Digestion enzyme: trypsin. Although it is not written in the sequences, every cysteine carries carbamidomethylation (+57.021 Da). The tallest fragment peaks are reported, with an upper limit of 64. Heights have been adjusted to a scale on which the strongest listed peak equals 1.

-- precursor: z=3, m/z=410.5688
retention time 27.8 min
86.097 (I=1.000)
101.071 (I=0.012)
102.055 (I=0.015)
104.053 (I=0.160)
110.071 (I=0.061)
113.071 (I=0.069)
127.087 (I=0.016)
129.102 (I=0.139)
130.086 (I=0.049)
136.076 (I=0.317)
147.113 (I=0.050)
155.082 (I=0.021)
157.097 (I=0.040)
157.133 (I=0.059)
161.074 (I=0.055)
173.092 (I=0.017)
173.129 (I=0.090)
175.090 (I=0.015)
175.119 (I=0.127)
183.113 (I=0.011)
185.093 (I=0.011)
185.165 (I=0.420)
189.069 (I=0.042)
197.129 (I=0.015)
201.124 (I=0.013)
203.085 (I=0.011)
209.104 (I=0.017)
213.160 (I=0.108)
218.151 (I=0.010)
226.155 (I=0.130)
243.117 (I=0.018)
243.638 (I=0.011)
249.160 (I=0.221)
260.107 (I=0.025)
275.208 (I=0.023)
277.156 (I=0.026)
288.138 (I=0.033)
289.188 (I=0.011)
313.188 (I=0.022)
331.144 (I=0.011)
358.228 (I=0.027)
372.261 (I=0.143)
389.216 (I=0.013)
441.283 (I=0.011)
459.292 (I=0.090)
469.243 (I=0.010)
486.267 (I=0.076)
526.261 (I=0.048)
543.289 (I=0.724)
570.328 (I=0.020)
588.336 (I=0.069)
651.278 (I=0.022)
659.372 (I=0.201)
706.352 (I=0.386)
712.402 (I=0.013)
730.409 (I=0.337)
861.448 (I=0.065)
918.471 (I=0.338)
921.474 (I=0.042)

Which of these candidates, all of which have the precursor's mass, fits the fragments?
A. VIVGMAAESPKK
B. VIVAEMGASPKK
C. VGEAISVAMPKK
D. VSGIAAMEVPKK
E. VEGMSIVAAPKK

Option A. The counts of b and y ions that match are 10 for A, 6 for B, 4 for C, 3 for D and 3 for E.

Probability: 99%
Fragment assignments:
m/z 86.097: Imm-L/I
m/z 185.165: a2
m/z 918.471: y9
m/z 730.409: y7
m/z 659.372: y6
m/z 104.053: Imm-M
m/z 372.261: y3
m/z 129.102: y1-H2O
m/z 226.155: internal-PK
m/z 213.160: b2
m/z 459.292: y4
m/z 588.336: y5
m/z 861.448: y8
m/z 161.074: internal-GM-CO
m/z 147.113: y1
m/z 130.086: y1-NH3
m/z 189.069: internal-GM
m/z 157.097: internal-VG
m/z 288.138: internal-VGM
m/z 260.107: internal-GMA
m/z 275.208: y2
m/z 313.188: internal-SPK
m/z 570.328: y5-H2O
m/z 175.090: internal-MA-CO
m/z 102.055: Imm-E
m/z 712.402: y7-H2O
m/z 441.283: y4-H2O
m/z 203.085: internal-MA
m/z 331.144: internal-GMAA
m/z 185.093: internal-SP
Probable second peptide in the scan: IYGPVDR, charge 2, m/z 410.22; its peaks: y1 175.119, b2 277.156, y3 389.216, y4 486.267, y5 543.289, y6 706.352